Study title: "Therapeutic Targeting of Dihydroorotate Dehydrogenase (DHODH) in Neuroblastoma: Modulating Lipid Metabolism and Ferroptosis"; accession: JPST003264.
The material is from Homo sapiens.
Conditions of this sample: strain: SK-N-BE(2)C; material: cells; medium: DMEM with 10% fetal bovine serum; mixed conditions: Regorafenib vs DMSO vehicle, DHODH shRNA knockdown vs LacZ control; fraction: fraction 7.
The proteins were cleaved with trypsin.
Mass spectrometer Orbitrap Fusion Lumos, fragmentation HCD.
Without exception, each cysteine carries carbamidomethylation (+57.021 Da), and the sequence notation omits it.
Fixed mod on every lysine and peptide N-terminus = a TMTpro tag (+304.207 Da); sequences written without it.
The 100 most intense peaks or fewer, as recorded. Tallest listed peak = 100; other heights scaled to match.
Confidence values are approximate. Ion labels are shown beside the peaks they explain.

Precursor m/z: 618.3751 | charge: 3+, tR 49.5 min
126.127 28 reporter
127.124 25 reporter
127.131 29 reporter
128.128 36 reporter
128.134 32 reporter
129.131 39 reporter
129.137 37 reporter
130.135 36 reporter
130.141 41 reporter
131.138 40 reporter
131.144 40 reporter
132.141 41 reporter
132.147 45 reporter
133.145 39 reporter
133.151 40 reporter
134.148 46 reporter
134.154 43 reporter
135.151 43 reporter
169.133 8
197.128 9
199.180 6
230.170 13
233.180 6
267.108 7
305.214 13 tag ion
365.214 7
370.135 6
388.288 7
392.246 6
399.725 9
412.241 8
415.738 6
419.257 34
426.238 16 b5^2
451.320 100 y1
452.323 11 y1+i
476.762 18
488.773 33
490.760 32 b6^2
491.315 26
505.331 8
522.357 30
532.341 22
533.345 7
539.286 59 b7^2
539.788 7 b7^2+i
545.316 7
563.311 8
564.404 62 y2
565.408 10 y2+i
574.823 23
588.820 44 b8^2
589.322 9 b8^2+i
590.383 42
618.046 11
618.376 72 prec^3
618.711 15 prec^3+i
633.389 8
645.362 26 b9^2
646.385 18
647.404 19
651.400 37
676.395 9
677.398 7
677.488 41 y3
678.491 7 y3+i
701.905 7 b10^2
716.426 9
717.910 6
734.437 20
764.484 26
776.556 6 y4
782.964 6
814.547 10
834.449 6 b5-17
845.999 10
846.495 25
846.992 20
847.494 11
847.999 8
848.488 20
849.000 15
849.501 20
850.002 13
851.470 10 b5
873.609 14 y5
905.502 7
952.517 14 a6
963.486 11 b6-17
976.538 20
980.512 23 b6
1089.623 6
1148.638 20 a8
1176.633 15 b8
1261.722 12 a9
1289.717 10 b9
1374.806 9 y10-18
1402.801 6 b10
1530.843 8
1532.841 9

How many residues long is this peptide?
Residue count: 11.

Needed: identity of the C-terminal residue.
The residue is lysine (K).

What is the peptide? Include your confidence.
RGGFEEPVLLK
Probability: 0.99

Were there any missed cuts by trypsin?
1 missed: after R1.

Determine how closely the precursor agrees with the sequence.
Calc. m/z 618.3762, error -1.8 ppm.